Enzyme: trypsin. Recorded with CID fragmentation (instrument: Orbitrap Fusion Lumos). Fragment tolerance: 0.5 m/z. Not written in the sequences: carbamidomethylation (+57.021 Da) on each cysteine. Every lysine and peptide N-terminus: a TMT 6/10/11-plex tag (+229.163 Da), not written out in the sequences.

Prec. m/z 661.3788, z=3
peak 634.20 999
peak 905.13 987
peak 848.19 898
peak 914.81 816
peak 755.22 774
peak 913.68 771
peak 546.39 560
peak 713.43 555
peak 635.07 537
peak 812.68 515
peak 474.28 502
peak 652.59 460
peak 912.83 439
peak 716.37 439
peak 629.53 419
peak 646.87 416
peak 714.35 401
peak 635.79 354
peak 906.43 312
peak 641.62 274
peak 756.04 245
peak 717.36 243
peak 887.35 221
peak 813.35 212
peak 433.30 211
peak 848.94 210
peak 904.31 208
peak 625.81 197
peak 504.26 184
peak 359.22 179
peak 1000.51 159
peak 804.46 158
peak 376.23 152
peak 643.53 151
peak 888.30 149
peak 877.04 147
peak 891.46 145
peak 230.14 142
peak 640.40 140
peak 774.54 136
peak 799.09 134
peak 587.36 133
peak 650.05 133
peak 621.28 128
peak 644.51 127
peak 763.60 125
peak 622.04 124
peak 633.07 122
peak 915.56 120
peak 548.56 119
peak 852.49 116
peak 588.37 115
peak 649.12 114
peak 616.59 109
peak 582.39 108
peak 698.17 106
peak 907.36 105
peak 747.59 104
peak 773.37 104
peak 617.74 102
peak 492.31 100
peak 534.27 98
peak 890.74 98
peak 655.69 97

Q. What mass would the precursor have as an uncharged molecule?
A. M = (m/z − 1.00728) × 3 = 1981.115 Da.

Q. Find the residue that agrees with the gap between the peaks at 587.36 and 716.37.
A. Difference 129.01, in line with glutamate (E) (residue mass 129.04).

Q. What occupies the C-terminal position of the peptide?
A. Arginine, R.

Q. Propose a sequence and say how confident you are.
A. EDIEGNLLRPTGVALR
P(correct): 0.99
Next best: -

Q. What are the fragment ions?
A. 359.22 (y3 or b1), 474.28 (b2), 548.56 (y10²⁺ or b8-H2O²⁺), 587.36 (b3), 634.20 (y12²⁺), 635.79 (b9²⁺), 655.69 (p-H2O³⁺), 713.43 (y7), 716.37 (b4), 717.36 (b4 M+1), 755.22 (y14²⁺), 773.37 (b5), 812.68 (y15²⁺ or b13²⁺), 848.19 (b14²⁺), 887.35 (b6), 888.30 (b6 M+1), 1000.51 (b7)

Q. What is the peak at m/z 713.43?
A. It is y7 at m/z 713.43: the last 7 residues (PTGVALR), charge 1+.